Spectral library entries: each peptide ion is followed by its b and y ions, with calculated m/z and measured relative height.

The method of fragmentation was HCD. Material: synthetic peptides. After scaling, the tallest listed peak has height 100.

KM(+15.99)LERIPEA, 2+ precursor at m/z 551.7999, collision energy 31
m/z = 219.098; abundance = 2; id = y2 / m/z = 276.138; abundance = 11; id = b2 / m/z = 316.150; abundance = 56; id = y3 / m/z = 337.686; abundance = 4; id = b5 2+ / m/z = 389.222; abundance = 3; id = b3 / m/z = 394.228; abundance = 5; id = b6 2+ / m/z = 429.234; abundance = 5; id = y4 / m/z = 442.755; abundance = 7; id = b7 2+ / m/z = 487.752; abundance = 2; id = y8 2+ / m/z = 507.276; abundance = 31; id = b8 2+
m/z = 518.264; abundance = 2; id = b4 / m/z = 585.336; abundance = 13; id = y5 / m/z = 674.365; abundance = 9; id = b5 / m/z = 714.378; abundance = 28; id = y6 / m/z = 787.449; abundance = 20; id = b6 / m/z = 827.462; abundance = 100; id = y7 / m/z = 974.498; abundance = 62; id = y8 / m/z = 1013.545; abundance = 1; id = b8

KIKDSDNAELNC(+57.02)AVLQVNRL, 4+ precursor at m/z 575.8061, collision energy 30
m/z = 132.102; abundance = 4; id = y1 / m/z = 242.186; abundance = 4; id = b2 / m/z = 288.203; abundance = 3; id = y2 / m/z = 315.190; abundance = 3; id = y5 2+ / m/z = 370.281; abundance = 2; id = b3 / m/z = 371.732; abundance = 11; id = y6 2+ / m/z = 402.246; abundance = 25; id = y3 / m/z = 410.210; abundance = 7; id = b11 3+ / m/z = 436.727; abundance = 3; id = b8 2+ / m/z = 463.554; abundance = 13; id = b12 3+
m/z = 485.308; abundance = 2; id = b4 / m/z = 487.233; abundance = 3; id = b13 3+ / m/z = 501.249; abundance = 16; id = b9 2+ / m/z = 501.314; abundance = 55; id = y4 / m/z = 557.791; abundance = 21; id = b10 2+ / m/z = 614.812; abundance = 32; id = b11 2+ / m/z = 629.373; abundance = 87; id = y5 / m/z = 694.827; abundance = 32; id = b12 2+ / m/z = 730.346; abundance = 38; id = b13 2+ / m/z = 742.457; abundance = 100; id = y6
m/z = 779.880; abundance = 23; id = b14 2+ / m/z = 801.410; abundance = 2; id = b7 / m/z = 836.422; abundance = 4; id = b15 2+ / m/z = 841.525; abundance = 32; id = y7 / m/z = 872.447; abundance = 4; id = b8 / m/z = 900.451; abundance = 2; id = b16 2+ / m/z = 912.562; abundance = 5; id = y8 / m/z = 1001.490; abundance = 5; id = b9 / m/z = 1114.574; abundance = 2; id = b10

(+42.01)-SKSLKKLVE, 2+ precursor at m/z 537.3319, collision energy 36
m/z = 148.060; abundance = 65; id = y1 / m/z = 247.129; abundance = 70; id = y2 / m/z = 258.145; abundance = 15; id = b2 / m/z = 345.177; abundance = 28; id = b3 / m/z = 357.729; abundance = 14; id = b6 2+ / m/z = 360.213; abundance = 3; id = y3 / m/z = 408.763; abundance = 9; id = y7 2+ / m/z = 414.271; abundance = 49; id = b7 2+ / m/z = 458.261; abundance = 13; id = b4 / m/z = 463.805; abundance = 100; id = b8 2+
m/z = 472.811; abundance = 32; id = y8 2+ / m/z = 488.308; abundance = 38; id = y4 / m/z = 586.356; abundance = 19; id = b5 / m/z = 616.403; abundance = 30; id = y5 / m/z = 714.451; abundance = 16; id = b6 / m/z = 729.487; abundance = 16; id = y6 / m/z = 816.519; abundance = 33; id = y7 / m/z = 827.535; abundance = 32; id = b7 / m/z = 926.603; abundance = 8; id = b8 / m/z = 944.614; abundance = 3; id = y8

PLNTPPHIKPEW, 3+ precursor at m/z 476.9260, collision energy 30
m/z = 205.097; abundance = 26; id = y1 / m/z = 211.144; abundance = 26; id = b2 / m/z = 325.187; abundance = 12; id = b3 / m/z = 334.140; abundance = 2; id = y2 / m/z = 379.203; abundance = 6; id = b7 2+ / m/z = 405.219; abundance = 19; id = y6 2+ / m/z = 426.235; abundance = 16; id = b4 / m/z = 431.193; abundance = 33; id = y3 / m/z = 435.745; abundance = 2; id = b8 2+ / m/z = 453.745; abundance = 17; id = y7 2+
m/z = 499.793; abundance = 2; id = b9 2+ / m/z = 502.272; abundance = 100; id = y8 2+ / m/z = 523.287; abundance = 9; id = b5 / m/z = 552.795; abundance = 13; id = y9 2+ / m/z = 559.287; abundance = 16; id = y4 / m/z = 609.817; abundance = 13; id = y10 2+ / m/z = 612.840; abundance = 5; id = b11 2+ / m/z = 620.340; abundance = 3; id = b6 / m/z = 666.359; abundance = 22; id = y11 2+ / m/z = 672.372; abundance = 12; id = y5
m/z = 757.399; abundance = 2; id = b7 / m/z = 809.430; abundance = 11; id = y6 / m/z = 870.483; abundance = 2; id = b8 / m/z = 906.483; abundance = 16; id = y7 / m/z = 998.578; abundance = 1; id = b9 / m/z = 1003.536; abundance = 21; id = y8 / m/z = 1104.584; abundance = 2; id = y9

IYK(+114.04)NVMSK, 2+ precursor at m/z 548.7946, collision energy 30
m/z = 147.113; abundance = 18; id = y1 / m/z = 234.145; abundance = 34; id = y2 / m/z = 277.155; abundance = 17; id = b2 / m/z = 365.185; abundance = 19; id = y3 / m/z = 410.721; abundance = 13; id = y6 2+ / m/z = 464.254; abundance = 13; id = y4 / m/z = 492.253; abundance = 78; id = y7 2+ / m/z = 519.293; abundance = 15; id = b3 / m/z = 578.297; abundance = 32; id = y5 / m/z = 732.404; abundance = 8; id = b5
m/z = 820.435; abundance = 100; id = y6 / m/z = 863.444; abundance = 8; id = b6 / m/z = 983.498; abundance = 72; id = y7

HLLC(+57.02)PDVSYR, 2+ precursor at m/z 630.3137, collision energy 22
m/z = 175.119; abundance = 1; id = y1 / m/z = 251.150; abundance = 85; id = b2 / m/z = 364.234; abundance = 17; id = b3 / m/z = 425.214; abundance = 1; id = y3 / m/z = 448.700; abundance = 4; id = y7 2+ / m/z = 524.265; abundance = 28; id = b4 / m/z = 561.784; abundance = 6; id = y9 2+ / m/z = 621.318; abundance = 32; id = b5 / m/z = 736.345; abundance = 39; id = b6 / m/z = 835.413; abundance = 2; id = b7
m/z = 896.393; abundance = 36; id = y7 / m/z = 922.445; abundance = 1; id = b8 / m/z = 1009.477; abundance = 100; id = y8 / m/z = 1085.508; abundance = 1; id = b9 / m/z = 1122.561; abundance = 17; id = y9

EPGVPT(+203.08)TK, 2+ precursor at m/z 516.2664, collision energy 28
m/z = 147.113; abundance = 3; id = y1 / m/z = 227.103; abundance = 4; id = b2 / m/z = 248.160; abundance = 14; id = y2 / m/z = 284.124; abundance = 5; id = b3 / m/z = 325.174; abundance = 5; id = y4 2+ / m/z = 383.193; abundance = 10; id = b4 / m/z = 451.745; abundance = 8; id = y7 2+ / m/z = 649.340; abundance = 100; id = y4 / m/z = 805.430; abundance = 14; id = y6

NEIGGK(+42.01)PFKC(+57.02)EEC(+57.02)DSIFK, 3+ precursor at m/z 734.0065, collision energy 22
m/z = 147.113; abundance = 2; id = y1 / m/z = 244.093; abundance = 26; id = b2 / m/z = 294.181; abundance = 1; id = y2 / m/z = 357.177; abundance = 15; id = b3 / m/z = 414.198; abundance = 2; id = b4 / m/z = 641.325; abundance = 2; id = b6 / m/z = 658.286; abundance = 3; id = y10 2+ / m/z = 716.332; abundance = 2; id = b12 2+ / m/z = 769.355; abundance = 2; id = y6 / m/z = 780.347; abundance = 22; id = y12 2+
m/z = 865.400; abundance = 3; id = y13 2+ / m/z = 893.911; abundance = 11; id = y14 2+ / m/z = 898.398; abundance = 2; id = y7 / m/z = 922.421; abundance = 100; id = y15 2+ / m/z = 978.963; abundance = 86; id = y16 2+ / m/z = 1027.440; abundance = 2; id = y8 / m/z = 1043.485; abundance = 2; id = y17 2+ / m/z = 1187.471; abundance = 1; id = y9 / m/z = 1559.687; abundance = 1; id = y12

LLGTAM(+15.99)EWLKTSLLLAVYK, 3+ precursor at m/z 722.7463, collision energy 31
m/z = 147.113; abundance = 10; id = y1 / m/z = 227.175; abundance = 44; id = b2 / m/z = 284.197; abundance = 9; id = b3 / m/z = 310.176; abundance = 35; id = y2 / m/z = 385.245; abundance = 2; id = b4 / m/z = 409.245; abundance = 13; id = y3 / m/z = 480.282; abundance = 13; id = y4 / m/z = 568.358; abundance = 2; id = y10 2+ / m/z = 593.366; abundance = 11; id = y5 / m/z = 674.352; abundance = 4; id = b12 2+
m/z = 706.450; abundance = 10; id = y6 / m/z = 717.940; abundance = 3; id = y12 2+ / m/z = 782.461; abundance = 4; id = y13 2+ / m/z = 819.534; abundance = 4; id = y7 / m/z = 855.979; abundance = 8; id = y14 2+ / m/z = 891.497; abundance = 14; id = y15 2+ / m/z = 906.566; abundance = 8; id = y8 / m/z = 942.021; abundance = 10; id = y16 2+ / m/z = 970.532; abundance = 100; id = y17 2+ / m/z = 1007.614; abundance = 14; id = y9
m/z = 1027.074; abundance = 17; id = y18 2+ / m/z = 1135.708; abundance = 11; id = y10 / m/z = 1248.793; abundance = 6; id = y11 / m/z = 1347.698; abundance = 1; id = b12 / m/z = 1434.872; abundance = 1; id = y12